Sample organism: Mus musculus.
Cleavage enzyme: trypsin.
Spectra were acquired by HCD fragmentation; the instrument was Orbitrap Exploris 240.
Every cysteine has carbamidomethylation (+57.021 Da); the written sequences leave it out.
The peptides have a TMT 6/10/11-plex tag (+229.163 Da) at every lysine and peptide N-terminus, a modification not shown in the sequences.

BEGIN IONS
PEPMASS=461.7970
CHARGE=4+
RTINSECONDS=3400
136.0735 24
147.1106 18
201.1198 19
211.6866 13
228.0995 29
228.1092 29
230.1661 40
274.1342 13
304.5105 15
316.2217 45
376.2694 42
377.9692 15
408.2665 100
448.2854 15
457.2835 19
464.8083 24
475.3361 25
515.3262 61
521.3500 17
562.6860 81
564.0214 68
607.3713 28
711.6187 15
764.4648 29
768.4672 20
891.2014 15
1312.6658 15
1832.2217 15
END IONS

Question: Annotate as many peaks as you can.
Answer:
* 230.1661 = whole tag
* 316.2217 = y3++
* 376.2694 = y1
* 408.2665 = b3++
* 457.2835 = b8+++
* 464.8083 = b4++
* 475.3361 = y2
* 515.3262 = y7++
* 521.3500 = b5++
* 607.3713 = b7++

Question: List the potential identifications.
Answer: IKDILGDRVK
Assignment confidence: confident, 99%
Lower-ranked matches: none